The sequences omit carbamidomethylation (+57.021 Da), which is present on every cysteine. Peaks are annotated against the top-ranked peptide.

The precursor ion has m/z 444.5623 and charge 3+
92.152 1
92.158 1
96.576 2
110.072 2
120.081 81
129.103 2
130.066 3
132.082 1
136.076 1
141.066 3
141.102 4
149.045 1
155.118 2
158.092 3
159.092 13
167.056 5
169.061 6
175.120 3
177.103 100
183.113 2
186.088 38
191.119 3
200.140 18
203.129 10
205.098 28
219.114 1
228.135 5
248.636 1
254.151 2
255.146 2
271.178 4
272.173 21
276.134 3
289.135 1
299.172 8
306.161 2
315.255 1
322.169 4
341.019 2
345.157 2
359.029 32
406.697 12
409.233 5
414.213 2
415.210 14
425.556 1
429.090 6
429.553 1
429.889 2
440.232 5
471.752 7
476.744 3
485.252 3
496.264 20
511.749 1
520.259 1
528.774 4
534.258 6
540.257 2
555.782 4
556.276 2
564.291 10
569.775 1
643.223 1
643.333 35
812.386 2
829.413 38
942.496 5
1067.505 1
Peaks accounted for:
- y1 +R, 175.12
- y2 +P, 272.17
- y3 +H, 409.23
- y4 +S, 496.26
- y4(2+), 248.64
- y5 +F, 643.33
- y5(2+), 322.17
- y6 +W, 829.41
- y6(2+), 415.21
- y7 +L, 942.50
- y7(2+), 471.75
- y8(2+) +N, 528.77
- b2 +FQ, 276.13
- y1-NH3, 158.09
- y2-NH3, 255.15
- y6-NH3, 812.39
- y6-NH3(2+), 406.70
- y8-NH3(2+), 520.26
- b4-H2O, 485.25
- internal-NL-CO, 200.14
- internal-NL, 228.14
- internal-NLW, 414.21
- immonium H, 110.07
- immonium F, 120.08
- immonium W, 159.09
Likeliest peptide: FQNLWFSHPR (0.99)
Mods: none
Formula: C64H86N18O14
Precursor mass error: +6.0 ppm
Backbone bonds with an ion: 8 of 9
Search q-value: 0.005
Protein: Small ribosomal subunit protein uS14 (rps-29, P90983)
Protein's organism: Caenorhabditis elegans
Precursor neutral mass: 1330.665 Da
Termini: one end was not made by the enzyme
Order not fixed by the main ion series: F1-Q2

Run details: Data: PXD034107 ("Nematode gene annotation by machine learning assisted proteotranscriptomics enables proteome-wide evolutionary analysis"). The specimen is from Caenorhabditis elegans. Sample details: fraction: gel slice 7. Proteolysis was carried out with trypsin. Data were collected with HCD fragmentation on Q Exactive.